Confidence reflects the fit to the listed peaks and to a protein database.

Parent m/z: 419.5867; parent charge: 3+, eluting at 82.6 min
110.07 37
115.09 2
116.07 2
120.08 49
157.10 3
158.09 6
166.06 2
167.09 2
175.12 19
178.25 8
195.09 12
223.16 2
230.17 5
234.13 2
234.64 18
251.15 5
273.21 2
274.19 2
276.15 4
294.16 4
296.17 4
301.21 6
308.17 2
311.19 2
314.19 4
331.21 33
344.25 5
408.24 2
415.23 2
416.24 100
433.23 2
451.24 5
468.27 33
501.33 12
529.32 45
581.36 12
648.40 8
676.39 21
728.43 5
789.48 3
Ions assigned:
ion	m/z
y1+	175.12
y2+	274.19
y3+	331.21
y4+	468.27
y4++	234.64
y5+	581.36
y6+	728.43
b1+	301.21
b2+	416.24
b3+	529.32
b4+	676.39
b5+	789.48
y1-NH3+	158.09
y3-NH3+	314.19
y4-NH3+	451.24
a1+	273.21
a3+	501.33
a4+	648.40
int GV	157.10
int HG-CO	167.09
int HG	195.09
int LH-CO	223.16
int LH	251.15
int HGV	294.16
int LHG	308.17
H immonium	110.07
F immonium	120.08
intact tag	230.17
Best candidate: [+229.1629]-ADIFLHGVR
Est. probability: 99%
PTMs: a TMT 6/10/11-plex tag on the N-terminus | Mass error: +11.3 ppm | Intensity explained: 92% | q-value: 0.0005 | Organism: Desulfitobacterium hafniense | Order taken from the database: none

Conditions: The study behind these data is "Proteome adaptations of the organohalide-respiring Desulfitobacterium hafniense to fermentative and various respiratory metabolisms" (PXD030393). This one is from Desulfitobacterium hafniense DCB-2. Conditions of this sample: strain: DCB-2; material: cells; extract: OFF-Gel peptide fraction; fraction: 09. Peptides were produced with trypsin as the protease. Acquired on Orbitrap Fusion Lumos with HCD.